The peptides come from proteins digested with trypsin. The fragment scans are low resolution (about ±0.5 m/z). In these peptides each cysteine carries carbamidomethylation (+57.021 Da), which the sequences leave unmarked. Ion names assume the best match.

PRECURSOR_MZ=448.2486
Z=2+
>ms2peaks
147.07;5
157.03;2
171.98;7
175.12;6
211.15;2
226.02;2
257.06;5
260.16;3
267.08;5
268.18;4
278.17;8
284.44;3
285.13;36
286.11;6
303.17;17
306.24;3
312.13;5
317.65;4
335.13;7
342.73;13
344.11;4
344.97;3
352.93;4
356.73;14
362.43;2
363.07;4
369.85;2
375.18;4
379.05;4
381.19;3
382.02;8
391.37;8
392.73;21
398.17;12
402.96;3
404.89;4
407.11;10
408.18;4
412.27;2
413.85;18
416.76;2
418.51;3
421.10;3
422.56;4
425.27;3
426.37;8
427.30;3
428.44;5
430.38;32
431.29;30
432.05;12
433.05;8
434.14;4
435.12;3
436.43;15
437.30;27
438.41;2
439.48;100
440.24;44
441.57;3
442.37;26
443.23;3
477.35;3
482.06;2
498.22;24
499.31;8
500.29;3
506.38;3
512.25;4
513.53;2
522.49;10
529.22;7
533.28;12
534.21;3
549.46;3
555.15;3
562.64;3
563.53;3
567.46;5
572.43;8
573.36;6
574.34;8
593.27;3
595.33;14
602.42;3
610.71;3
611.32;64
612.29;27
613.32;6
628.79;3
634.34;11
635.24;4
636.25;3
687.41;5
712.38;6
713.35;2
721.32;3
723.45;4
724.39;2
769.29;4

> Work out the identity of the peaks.
175.12 y_1 +R; 312.13 y_2 +H; 498.22 y_3 +W; 611.32 y_4 +I; 171.98 b_2 +NG; 285.13 b_3 +I; 398.17 b_4 +I; 721.32 b_6 +WH; 267.08 b_3-H2O; 381.19 b_4-NH3; 439.48 p-H2O(2+); 499.31 y_3 M+1; 612.29 y_4 M+1

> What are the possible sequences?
{"NGIIWHR": 0.99}

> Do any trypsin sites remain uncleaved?
No missed sites.

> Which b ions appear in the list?
b2, b3, b4 and b6.

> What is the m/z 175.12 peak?
The signal at m/z 175.12 is annotated y_1: the last residue (R), charge 1+.